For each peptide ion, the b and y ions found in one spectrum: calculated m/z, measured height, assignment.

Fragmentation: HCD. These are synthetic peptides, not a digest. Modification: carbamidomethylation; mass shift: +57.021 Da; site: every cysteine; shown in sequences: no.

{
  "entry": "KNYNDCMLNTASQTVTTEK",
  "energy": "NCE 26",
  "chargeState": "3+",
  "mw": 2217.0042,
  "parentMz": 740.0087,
  "peaks": [[136.0744, 20, "Y immonium"], [147.1128, 70, "y1"], [243.1452, 10, "b2"], [276.1554, 50, "y2"], [377.2031, 130, "y3"], [398.1581, 40, "b6^2"], [403.7163, 10, "y7^2"], [406.2085, 40, "b3"], [447.2324, 70, "y8^2"], [463.6784, 60, "b7^2"], [478.2508, 300, "y4"], [482.7509, 30, "y9^2"], [520.2204, 70, "b8^2"], [533.2748, 50, "y10^2"], [577.3192, 110, "y5"], [590.2962, 30, "y11^2"], [627.7657, 410, "b10^2"], [635.2784, 70, "b5"], [663.2843, 60, "b11^2"], [678.3668, 340, "y6"], [706.8003, 40, "b12^2"], [795.3090, 220, "b6"], [806.4254, 210, "y7"], [821.3534, 50, "b14^2"], [893.4575, 999, "y8"], [926.3495, 490, "b7"], [964.4946, 480, "y9"], [1039.4336, 330, "b8"], [1065.5422, 230, "y10"], [1153.4764, 140, "b9"], [1179.5852, 230, "y11"], [1254.5242, 50, "b10"], [1292.6692, 30, "y12"], [1325.5613, 50, "b11"]]
}

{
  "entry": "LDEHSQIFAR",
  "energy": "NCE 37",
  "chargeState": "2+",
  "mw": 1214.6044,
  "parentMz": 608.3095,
  "peaks": [[175.1190, 460, "y1"], [229.1183, 120, "b2"], [246.1561, 80, "y2"], [393.2245, 180, "y3"], [429.7327, 290, "y7^2"], [495.2198, 30, "b4"], [506.3085, 200, "y4"], [551.7675, 90, "y9^2"], [582.2518, 40, "b5"], [634.3671, 200, "y5"], [710.3104, 30, "b6"], [721.3992, 999, "y6"], [858.4581, 220, "y7"], [987.5007, 100, "y8"], [1102.5276, 40, "y9"]]
}

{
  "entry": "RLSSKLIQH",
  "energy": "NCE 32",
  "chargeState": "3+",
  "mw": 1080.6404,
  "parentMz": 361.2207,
  "peaks": [[156.0768, 999, "y1"], [255.6554, 20, "y4^2"], [270.1924, 100, "b2"], [284.1353, 140, "y2"], [286.6794, 20, "b5^2"], [319.7029, 20, "y5^2"], [343.2214, 150, "b6^2"], [357.2245, 180, "b3"], [397.2194, 240, "y3"], [399.7634, 20, "b7^2"], [444.2565, 370, "b4"], [510.3035, 180, "y4"], [572.3515, 509, "b5"], [638.3984, 20, "y5"], [685.4355, 80, "b6"], [798.5196, 10, "b7"]]
}

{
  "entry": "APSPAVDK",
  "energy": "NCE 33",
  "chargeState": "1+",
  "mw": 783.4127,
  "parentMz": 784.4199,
  "peaks": [[147.1128, 40, "y1"], [169.0972, 300, "b2"], [256.1292, 240, "b3"], [262.1397, 170, "y2"], [353.1819, 160, "b4"], [361.2082, 200, "y3"], [424.2191, 220, "b5"], [432.2453, 70, "y4"], [523.2875, 230, "b6"], [529.2980, 999, "y5"], [616.3301, 190, "y6"], [638.3144, 120, "b7"], [713.3828, 160, "y7"]]
}

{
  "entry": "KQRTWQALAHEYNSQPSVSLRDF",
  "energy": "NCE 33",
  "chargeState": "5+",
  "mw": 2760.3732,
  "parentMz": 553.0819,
  "peaks": [[166.0863, 400, "y1"], [219.1108, 10, "y3^2"], [281.1132, 20, "y2"], [319.1689, 50, "y5^2"], [350.6981, 20, "b5^2"], [407.5598, 60, "b10^3"], [414.7274, 50, "b6^2"], [437.2143, 130, "y3"], [450.2459, 80, "b7^2"], [450.5739, 170, "b11^3"], [460.7455, 220, "y8^2"], [504.9284, 130, "b12^3"], [506.7880, 40, "b8^2"], [542.3065, 70, "b9^2"], [542.9427, 460, "b13^3"], [550.2984, 190, "y4"], [571.9534, 629, "b14^3"], [610.8360, 150, "b10^2"], [614.6396, 90, "b15^3"], [637.3304, 999, "y5"], [675.3573, 220, "b11^2"], [736.3988, 430, "y6"], [756.8890, 110, "b12^2"], [813.9104, 180, "b13^2"], [823.4308, 190, "y7"], [857.4265, 130, "b14^2"], [920.4836, 150, "y8"], [1083.6058, 30, "b9"]]
}

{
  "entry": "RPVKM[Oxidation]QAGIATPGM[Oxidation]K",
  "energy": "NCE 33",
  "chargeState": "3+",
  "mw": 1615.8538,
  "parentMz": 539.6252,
  "peaks": [[147.1128, 345, "y1"], [254.1611, 127, "b2"], [294.1482, 109, "y2"], [314.6836, 73, "b5^2"], [351.1697, 73, "y3"], [353.2296, 454, "b3"], [378.7129, 91, "b6^2"], [414.2314, 218, "b7^2"], [442.7422, 127, "b8^2"], [448.2224, 999, "y4"], [481.3245, 363, "b4"], [495.2579, 36, "y10^2"], [499.2842, 182, "b9^2"], [534.8028, 109, "b10^2"], [549.2701, 291, "y5"], [585.3266, 109, "b11^2"], [620.3073, 563, "y6"], [628.3599, 54, "b5"], [662.3637, 54, "b13^2"], [733.3913, 127, "y7"], [756.4185, 36, "b6"], [790.4128, 563, "y8"], [861.4499, 164, "y9"], [884.4771, 91, "b8"], [997.5612, 36, "b9"]]
}

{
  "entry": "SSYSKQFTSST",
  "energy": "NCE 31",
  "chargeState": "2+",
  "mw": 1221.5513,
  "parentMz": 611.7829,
  "peaks": [[120.0655, 968, "y1"], [175.0713, 999, "b2"], [207.0975, 843, "y2"], [465.2218, 219, "b8^2"], [681.3203, 531, "b6"], [798.3992, 250, "y7"], [828.3887, 427, "b7"], [929.4363, 395, "b8"], [1016.4683, 239, "b9"], [1048.4945, 260, "y9"]]
}

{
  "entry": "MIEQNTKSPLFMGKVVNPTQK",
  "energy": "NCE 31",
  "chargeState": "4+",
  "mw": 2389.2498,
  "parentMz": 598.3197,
  "peaks": [[147.1128, 395, "y1"], [237.1396, 21, "y4^2"], [245.1318, 437, "b2"], [275.1714, 156, "y2"], [374.1744, 52, "b3"], [376.2191, 52, "y3"], [457.2769, 104, "y8^2"], [466.7289, 21, "b8^2"], [473.2718, 406, "y4"], [485.7876, 219, "y9^2"], [486.9427, 73, "y13^3"], [515.2553, 31, "b9^2"], [515.9534, 31, "y14^3"], [551.3079, 208, "y10^2"], [571.7974, 21, "b10^2"], [587.3148, 323, "y5"], [592.3343, 52, "y16^3"], [624.8421, 270, "y11^2"], [630.3486, 104, "y17^3"], [673.0348, 177, "y18^3"], [681.3841, 104, "y12^2"], [686.3832, 375, "y6"], [716.0490, 999, "y19^3"], [729.9105, 219, "y13^2"], [748.7220, 83, "b20^3"], [753.7437, 614, "y20^3"], [773.4265, 260, "y14^2"], [785.4516, 437, "y7"], [837.4740, 156, "y15^2"], [887.9979, 62, "y16^2"], [913.5466, 62, "y8"], [932.4506, 52, "b8"], [945.0193, 125, "y17^2"], [970.5680, 239, "y9"], [1101.6085, 83, "y10"], [1248.6769, 31, "y11"], [1289.6559, 21, "b11"], [1458.8137, 21, "y13"]]
}